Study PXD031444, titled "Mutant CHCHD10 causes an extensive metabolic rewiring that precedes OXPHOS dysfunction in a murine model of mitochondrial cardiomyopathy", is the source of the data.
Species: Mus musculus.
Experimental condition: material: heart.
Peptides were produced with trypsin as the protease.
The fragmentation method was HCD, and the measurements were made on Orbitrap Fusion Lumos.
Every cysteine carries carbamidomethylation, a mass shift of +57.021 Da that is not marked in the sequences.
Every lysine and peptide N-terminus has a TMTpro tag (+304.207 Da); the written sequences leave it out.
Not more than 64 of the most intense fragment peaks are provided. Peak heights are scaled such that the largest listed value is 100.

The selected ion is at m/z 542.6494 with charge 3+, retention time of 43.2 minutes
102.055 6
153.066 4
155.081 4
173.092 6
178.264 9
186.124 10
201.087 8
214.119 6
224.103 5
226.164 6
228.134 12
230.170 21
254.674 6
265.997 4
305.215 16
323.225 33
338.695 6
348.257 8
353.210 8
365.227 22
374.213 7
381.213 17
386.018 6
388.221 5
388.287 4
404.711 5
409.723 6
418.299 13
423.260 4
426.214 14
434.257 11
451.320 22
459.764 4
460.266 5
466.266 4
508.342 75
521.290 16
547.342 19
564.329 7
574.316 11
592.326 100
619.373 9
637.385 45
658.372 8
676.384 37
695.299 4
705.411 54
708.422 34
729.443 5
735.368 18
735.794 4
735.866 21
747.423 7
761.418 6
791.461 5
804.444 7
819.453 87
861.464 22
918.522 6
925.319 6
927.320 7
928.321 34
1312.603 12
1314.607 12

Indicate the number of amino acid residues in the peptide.
Number of residues: 10.

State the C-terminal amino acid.
Lysine, written K.

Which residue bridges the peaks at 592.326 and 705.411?
That is a gap of 113.085, so it matches leucine or isoleucine (L/I) (residue mass 113.084).

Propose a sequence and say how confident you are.
ESAINVAEGK
Estimated confidence: confident, 99%

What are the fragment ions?
102.055 imm(E), 173.092 internal-AE-CO, 186.124 internal-NV-CO, 201.087 internal-AE, 214.119 internal-NV, 226.164 y1++, 228.134 internal-IN, 254.674 y2++, 305.215 intact tag, 434.257 b1+, 451.320 y1+, 508.342 y2+, 521.290 b2+, 564.329 a3+, 574.316 b3-H2O+, 592.326 b3+, 619.373 y3-H2O+, 637.385 y3+, 705.411 b4+, 708.422 y4+, 791.461 a5+, 819.453 b5+, 918.522 b6+

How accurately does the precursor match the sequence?
Calculation gives m/z 542.6500, hence an error of -1.1 ppm.

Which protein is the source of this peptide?
Stomatin-like protein 2, mitochondrial (Stoml2, Q99JB2), residues 212 to 221.